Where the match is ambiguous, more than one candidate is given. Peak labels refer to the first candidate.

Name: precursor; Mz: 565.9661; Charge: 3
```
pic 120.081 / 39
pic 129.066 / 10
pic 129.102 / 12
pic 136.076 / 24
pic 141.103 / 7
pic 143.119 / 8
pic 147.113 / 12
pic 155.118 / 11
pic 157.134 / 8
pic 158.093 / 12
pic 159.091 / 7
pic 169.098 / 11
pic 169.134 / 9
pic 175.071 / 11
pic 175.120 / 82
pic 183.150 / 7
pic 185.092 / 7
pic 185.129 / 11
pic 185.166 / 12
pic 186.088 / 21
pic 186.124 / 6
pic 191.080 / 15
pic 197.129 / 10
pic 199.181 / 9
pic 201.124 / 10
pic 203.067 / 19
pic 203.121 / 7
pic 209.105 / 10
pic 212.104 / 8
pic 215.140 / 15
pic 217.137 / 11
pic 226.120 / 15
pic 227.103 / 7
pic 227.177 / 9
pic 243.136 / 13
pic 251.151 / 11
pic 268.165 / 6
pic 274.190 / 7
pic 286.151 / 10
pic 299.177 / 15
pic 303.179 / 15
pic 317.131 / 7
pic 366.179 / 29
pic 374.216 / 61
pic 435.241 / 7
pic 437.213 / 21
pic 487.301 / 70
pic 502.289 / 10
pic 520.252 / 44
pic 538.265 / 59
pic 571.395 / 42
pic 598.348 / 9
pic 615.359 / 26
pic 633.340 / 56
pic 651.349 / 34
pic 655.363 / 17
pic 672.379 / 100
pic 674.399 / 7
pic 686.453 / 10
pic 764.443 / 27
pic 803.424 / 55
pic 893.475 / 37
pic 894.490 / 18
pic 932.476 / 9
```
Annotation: y1 175.120, y2 303.179, y3 374.216, y4 487.301, y5 615.359, y6 672.379, y7 803.424, b3 366.179, b4 437.213, b5 538.265, b6 651.349, b8 893.475, y1-NH3 158.093, y2-NH3 286.151, b5-H2O 520.252, b6-H2O 633.340, a2 201.124, int LA-CO 157.134, int LA 185.129, int GQ 186.088, int TI-H2O 197.129, int IL-CO 199.181, int HA 209.105, int TI 215.140, int IL 227.177, int LE 243.136, int LH 251.151, int MGQ 317.131
Sequences that fit:
1) DLHATILEMGQLAQR [0.99]
Mods: none
Formula: C72H122N22O23S
Calculated monoisotopic mass: 1694.8774 Da
Mass error: -0.5 ppm
Matched intensity: 65%
Backbone bonds with an ion: 11 of 14
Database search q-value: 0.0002
From protein: Phosphate-specific transport system accessory protein PhoU (SRIMR7_16395, A0ABY3Z0C0)
Location: 116-130
Precursor neutral mass: 1694.876 Da
Residues the ladder does not order: D1-H3, L7-E8

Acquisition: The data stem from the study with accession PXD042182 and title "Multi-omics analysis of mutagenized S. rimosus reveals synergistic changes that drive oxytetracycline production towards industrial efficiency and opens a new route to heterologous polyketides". Sample organism: Streptomyces rimosus subsp. rimosus. Digestion of the proteins employed trypsin. Source instrument: Q Exactive HF. These are deconvoluted peaks, so an ion of higher charge, the precursor included, can appear at its 1+ m/z.